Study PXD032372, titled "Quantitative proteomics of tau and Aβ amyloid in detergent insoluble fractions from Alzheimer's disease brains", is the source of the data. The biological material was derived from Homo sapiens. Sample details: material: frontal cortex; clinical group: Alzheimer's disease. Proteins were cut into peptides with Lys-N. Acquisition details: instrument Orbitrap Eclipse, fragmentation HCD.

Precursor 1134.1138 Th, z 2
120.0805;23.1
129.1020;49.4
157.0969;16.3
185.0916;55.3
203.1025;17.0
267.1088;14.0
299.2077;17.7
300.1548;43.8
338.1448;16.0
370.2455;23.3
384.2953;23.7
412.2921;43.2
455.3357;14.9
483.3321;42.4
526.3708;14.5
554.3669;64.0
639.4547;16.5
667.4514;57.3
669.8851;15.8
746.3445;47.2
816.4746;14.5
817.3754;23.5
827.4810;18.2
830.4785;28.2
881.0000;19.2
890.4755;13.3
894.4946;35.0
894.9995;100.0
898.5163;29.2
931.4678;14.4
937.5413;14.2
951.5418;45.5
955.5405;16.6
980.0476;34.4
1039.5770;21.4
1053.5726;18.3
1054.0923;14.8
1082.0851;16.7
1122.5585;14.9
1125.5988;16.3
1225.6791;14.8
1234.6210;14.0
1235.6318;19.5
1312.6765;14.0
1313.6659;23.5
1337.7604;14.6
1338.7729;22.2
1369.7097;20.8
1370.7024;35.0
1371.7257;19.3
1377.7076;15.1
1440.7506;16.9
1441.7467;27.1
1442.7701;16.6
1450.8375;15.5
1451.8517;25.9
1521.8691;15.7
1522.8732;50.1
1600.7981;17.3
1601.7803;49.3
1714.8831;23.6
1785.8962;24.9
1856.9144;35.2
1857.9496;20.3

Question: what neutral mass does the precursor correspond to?
That works out to 2266.213 Da: (m/z − 1.00728) × 2.

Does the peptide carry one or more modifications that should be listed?
Yes. What should be reported: carbamidomethylation on C8.

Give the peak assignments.
y7 = 746.3445, y8 +A = 817.3754, y13 = 1312.6765, y14 +G = 1369.7097, y15 +A = 1440.7506, y16 +C(+57.02) = 1600.7981, b3 +KGL = 299.2077, b4 +I = 412.2921, b5 +A = 483.3321, b6 +A = 554.3669, b7 +I = 667.4514, b8 +C(+57.02) = 827.4810, b9 +A = 898.5163, b10 +G = 955.5405, b14 = 1337.7604, b15 +L = 1450.8375, b16 +A = 1521.8691, b18++ +HE = 894.4946, a4 = 384.2953, a5 = 455.3357, a6 = 526.3708, a7 = 639.4547, prec-NH3++ = 1125.5988, internal EIG = 300.1548, internal AHE = 338.1448, F immonium = 120.0805, b14 iso1 = 1338.7729, y15 iso1 = 1441.7467, b15 iso1 = 1451.8517

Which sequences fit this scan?
KGLIAAIC(+57.02)AGPTALLAHEIGFGS (prob. 0.99)

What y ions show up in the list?
y7, y8, y13, y14, y15 and y16.

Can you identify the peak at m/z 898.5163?
For m/z 898.5163, the assignment is b9: the first 9 residues (KGLIAAICA), charge 1+.

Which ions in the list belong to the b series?
b3, b4, b5, b6, b7, b8, b9, b10, b14, b15, b16 and b18.

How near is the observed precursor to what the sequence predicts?
The deviation from the calculated m/z of 1134.1145 is -0.6 ppm.